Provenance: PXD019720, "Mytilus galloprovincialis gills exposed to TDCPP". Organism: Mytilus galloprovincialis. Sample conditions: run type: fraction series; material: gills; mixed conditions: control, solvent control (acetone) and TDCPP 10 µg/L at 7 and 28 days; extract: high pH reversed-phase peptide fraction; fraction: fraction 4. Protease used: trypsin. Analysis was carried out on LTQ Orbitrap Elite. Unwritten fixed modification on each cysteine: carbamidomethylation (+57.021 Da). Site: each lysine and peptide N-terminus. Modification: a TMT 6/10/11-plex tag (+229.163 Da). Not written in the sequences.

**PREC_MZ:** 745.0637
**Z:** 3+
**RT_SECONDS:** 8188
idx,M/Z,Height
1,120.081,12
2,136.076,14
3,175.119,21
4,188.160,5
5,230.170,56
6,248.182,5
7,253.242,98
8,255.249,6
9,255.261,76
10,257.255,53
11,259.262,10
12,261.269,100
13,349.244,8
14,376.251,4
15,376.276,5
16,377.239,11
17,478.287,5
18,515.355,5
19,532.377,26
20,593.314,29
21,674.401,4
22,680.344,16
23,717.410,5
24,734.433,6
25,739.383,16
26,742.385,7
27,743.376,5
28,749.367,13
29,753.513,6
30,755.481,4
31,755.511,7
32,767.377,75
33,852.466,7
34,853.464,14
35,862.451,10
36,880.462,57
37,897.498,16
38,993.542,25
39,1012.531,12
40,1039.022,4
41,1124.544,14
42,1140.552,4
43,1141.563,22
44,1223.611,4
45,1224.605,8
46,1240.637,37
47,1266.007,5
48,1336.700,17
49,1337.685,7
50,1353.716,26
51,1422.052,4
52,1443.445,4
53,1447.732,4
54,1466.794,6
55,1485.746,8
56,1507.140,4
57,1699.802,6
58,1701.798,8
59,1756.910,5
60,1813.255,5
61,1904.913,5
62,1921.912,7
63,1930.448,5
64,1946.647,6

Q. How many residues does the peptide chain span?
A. A total of 15 residues.

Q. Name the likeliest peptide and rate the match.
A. FTDSSLIVEDYSDKR 0.99

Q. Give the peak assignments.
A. y1 (175.119), y2 (532.377), y4 (734.433), y5 (897.498), y6 (1012.531), y7 (1141.563), y8 (1240.637), y9 (1353.716), y10 (1466.794), b1 (377.239), b2 (478.287), b3 (593.314), b4 (680.344), b5 (767.377), b6 (880.462), b7 (993.542), b13 (1701.798), y2-NH3 (515.355), y4-NH3 (717.410), y7-NH3 (1124.544), y8-NH3 (1223.611), b5-H2O (749.367), b6-H2O (862.451), a1 (349.244), a6 (852.466), precursor-NH3³⁺ (739.383), immonium F (120.081), immonium Y (136.076), whole tag (230.170)

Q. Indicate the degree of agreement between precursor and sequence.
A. The calculated m/z equals 745.0633; accordingly, the error equals +0.6 ppm.

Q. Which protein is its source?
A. KY-like immunoglobulin-like domain-containing protein (MGAL_10B000226, A0A8B6E6F7), residues 4 to 18.